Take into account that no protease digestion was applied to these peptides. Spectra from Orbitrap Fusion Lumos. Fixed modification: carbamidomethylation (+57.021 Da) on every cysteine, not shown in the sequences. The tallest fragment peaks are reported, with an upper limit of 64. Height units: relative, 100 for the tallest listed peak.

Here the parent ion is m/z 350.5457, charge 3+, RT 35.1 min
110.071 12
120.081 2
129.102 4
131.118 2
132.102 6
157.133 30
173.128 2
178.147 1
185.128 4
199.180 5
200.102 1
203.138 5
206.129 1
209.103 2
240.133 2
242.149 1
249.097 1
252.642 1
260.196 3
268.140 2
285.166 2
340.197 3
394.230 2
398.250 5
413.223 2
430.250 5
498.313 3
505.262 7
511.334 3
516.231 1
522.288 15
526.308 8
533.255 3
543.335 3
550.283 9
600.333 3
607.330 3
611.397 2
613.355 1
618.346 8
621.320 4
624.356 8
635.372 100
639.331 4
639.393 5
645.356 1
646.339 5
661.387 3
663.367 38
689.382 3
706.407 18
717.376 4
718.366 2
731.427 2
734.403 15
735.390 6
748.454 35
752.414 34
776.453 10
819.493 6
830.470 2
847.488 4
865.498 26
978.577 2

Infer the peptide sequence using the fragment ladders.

The neutral mass of the precursor (m/z 350.5457, 3+) is 1048.615 Da.

y series, C-terminal end first, starting from the mass of water plus a proton (19.018):
y1 132.102: +113.084 = L/I
y2 203.138: +71.036 = A
y3 340.197: +137.059 = H
y5 624.356: +284.159 = tentatively Q + R, order unknown
y6 752.414: +128.058 = Q
y7 865.498: +113.084 = L/I
y8 978.577: +113.079 = L/I
Delta (MH+ - last y): 71.05 = A

b ions: N-terminus first, starting mass one proton (1.007):
b2 185.128: +184.121 = tentatively A + L/I, order unknown
b(n) 847.488: +662.360 = a gap (residues unknown)
Delta mass, final b ion to full peptide (MH+ minus water): 184.12 = tentatively A + L/I, order unknown

These singly charged ions give only part of the sequence: ALLQ(284.159 Da)HAL. L stands for leucine or isoleucine, which have the same mass.

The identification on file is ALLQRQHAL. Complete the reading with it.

284.159 Da is RQ, whose residues add up to 284.160.
The peptide's calculated mass is 1048.614 Da.

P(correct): 99%
Interpreted peaks:
* 752.414 = y6
* 157.133 = a2
* 865.498 = y7
* 110.071 = imm H
* 550.283 = internal QRQH
* 526.308 = internal LQRQ
* 624.356 = y5
* 735.390 = y6-NH3
* 132.102 = y1
* 819.493 = a7
* 398.250 = internal LQR
* 203.138 = y2
* 847.488 = b7
* 185.128 = b2
* 511.334 = internal LLQR
* 340.197 = y3
* 607.330 = y5-NH3
* 413.223 = internal QRQ
* 978.577 = y8